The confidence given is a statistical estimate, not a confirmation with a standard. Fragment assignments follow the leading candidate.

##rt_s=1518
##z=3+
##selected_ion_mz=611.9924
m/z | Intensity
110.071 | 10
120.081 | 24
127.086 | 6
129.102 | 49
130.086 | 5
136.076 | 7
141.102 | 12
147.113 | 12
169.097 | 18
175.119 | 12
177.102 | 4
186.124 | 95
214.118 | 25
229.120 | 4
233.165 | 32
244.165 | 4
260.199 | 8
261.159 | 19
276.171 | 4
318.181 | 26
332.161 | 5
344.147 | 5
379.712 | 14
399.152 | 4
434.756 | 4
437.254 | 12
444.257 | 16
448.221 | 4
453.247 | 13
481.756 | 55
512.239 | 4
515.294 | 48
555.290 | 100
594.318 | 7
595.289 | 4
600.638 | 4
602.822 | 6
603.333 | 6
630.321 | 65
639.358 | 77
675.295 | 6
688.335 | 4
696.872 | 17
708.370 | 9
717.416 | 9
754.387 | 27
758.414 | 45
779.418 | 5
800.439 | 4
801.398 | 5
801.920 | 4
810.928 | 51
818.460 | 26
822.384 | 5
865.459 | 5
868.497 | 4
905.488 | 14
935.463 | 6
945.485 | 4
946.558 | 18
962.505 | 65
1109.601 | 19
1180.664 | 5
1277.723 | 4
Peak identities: y1 +K = 147.113; y2 +L = 260.199; y6 = 717.416; y7 +T = 818.460; y8 +K = 946.558; y10 +AY = 1180.664; y11 +P = 1277.723; y11^2 = 639.358; y12^2 +D = 696.872; y13^2 +D = 754.387; y14^2 +I = 810.928; b2 +NV = 214.118; y1-H2O = 129.102; y1-NH3 = 130.086; y14-H2O^2 = 801.920; a2 = 186.124; internal-PAY = 332.161; internal-IDD = 344.147; internal-DDPA = 399.152; imm Y = 136.076
Likeliest peptide: NVIDDPAYKTTVEQLK
Confidence in the match: 0.99
Other possibilities: none in contention
Mods: none | Formula: C81H132N20O28 | Calculated mass: 1832.9520 Da | Error: +1.8 ppm | Intensity explained: 38% | Bond coverage: 10 of 15 | Source protein: Sulfatase (Amuc_1074, B2UR15) | Position in protein: 506-521 | Neutral mass: 1832.955 Da
Another precursor seems to contribute: IFGFKDAPTAR, charge 2, m/z 611.83; its peaks: y1 = 175.119; b2 = 261.159; b3 = 318.181; y4 = 444.257; y5 = 515.294; y6 = 630.321; b6 = 708.370; y7 = 758.414; y8 = 905.488; y9 = 962.505

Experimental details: Organism(s): Akkermansia muciniphila ATCC BAA-835. Conditions of this sample: strain: MucT (ATCC BAA-835); material: cells; medium: basal medium; treatment: vehicle control; time: 21 h. enzyme=trypsin. The fragmentation method was HCD, and the measurements were made on Orbitrap Exploris 480.